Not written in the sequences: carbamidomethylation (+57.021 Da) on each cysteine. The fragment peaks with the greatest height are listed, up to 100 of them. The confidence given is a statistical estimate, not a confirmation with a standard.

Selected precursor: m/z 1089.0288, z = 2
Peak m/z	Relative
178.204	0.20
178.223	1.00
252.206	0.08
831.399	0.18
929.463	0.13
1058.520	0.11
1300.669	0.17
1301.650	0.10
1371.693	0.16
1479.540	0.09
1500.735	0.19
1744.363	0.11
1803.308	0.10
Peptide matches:
#1 EFTEAVEAK(gg)QVAQQEAER | 0.90
Modifications: a diglycine remnant of ubiquitin on K9 | Precursor mass error: +1.6 ppm | Share of listed intensity explained: 24% | Cleavages seen: 4 of 17 | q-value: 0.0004 | Protein match: Prohibitin 1 (PHB1, P35232) | Position in protein: 178-195 | Order not fixed by the main ion series: E1-V6, A8-K9, Q10-V11, A12-R18
Annotation:
| m/z | ion |
|---|---|
| 1500.735 | y12 |
| 831.399 | y7 |
| 1371.693 | y11 |
| 1058.520 | y9 |

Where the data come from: The specimen is from Homo sapiens. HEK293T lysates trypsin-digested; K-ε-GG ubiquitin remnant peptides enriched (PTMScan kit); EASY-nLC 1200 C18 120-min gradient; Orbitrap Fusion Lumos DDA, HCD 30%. Sample details: strain: HEK293T; material: cells; extract: K-ε-GG ubiquitin remnant peptide enrichment. enzyme=trypsin. Which instrument and fragmentation? Orbitrap Fusion Lumos and HCD.